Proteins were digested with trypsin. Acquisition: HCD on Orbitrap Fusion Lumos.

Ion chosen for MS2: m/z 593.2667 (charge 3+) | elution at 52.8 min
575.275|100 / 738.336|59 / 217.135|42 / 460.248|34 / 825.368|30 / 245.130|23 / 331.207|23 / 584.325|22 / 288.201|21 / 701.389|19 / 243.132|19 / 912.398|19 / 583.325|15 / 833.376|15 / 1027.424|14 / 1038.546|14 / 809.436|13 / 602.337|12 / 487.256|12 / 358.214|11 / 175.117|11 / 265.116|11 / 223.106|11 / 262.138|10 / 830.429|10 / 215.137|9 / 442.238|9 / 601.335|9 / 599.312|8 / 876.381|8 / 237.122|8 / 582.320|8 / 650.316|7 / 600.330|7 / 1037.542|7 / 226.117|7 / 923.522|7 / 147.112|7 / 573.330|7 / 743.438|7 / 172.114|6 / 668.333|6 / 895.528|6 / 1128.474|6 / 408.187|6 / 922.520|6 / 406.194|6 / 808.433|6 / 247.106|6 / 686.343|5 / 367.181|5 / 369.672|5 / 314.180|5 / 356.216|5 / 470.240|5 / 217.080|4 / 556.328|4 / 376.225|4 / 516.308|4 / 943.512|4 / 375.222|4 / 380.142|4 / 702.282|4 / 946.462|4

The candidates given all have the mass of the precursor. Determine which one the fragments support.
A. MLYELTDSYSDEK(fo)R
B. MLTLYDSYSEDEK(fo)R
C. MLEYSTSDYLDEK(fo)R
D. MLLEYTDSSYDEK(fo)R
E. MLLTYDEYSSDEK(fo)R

Candidate D. Counting the matched b and y ions gives 10 for A, 5 for B, 5 for C, 14 for D and 7 for E.

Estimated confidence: 90%
Annotation:
175.117 → y1
331.207 → y2
460.248 → y3
575.275 → y4
738.336 → y5
369.672 → y5²⁺
825.368 → y6
912.398 → y7
1027.424 → y8
1128.474 → y9
245.130 → b2
358.214 → b3
487.256 → b4
650.316 → b5
314.180 → y2-NH3
442.238 → y3-H2O
702.282 → y11-NH3²⁺
217.135 → a2
215.137 → internal LE-CO
217.080 → internal TD
237.122 → internal YT-CO
243.132 → internal LE
247.106 → internal YT-H2O
265.116 → internal YT
356.216 → internal LLE
380.142 → internal YTD
406.194 → internal LEY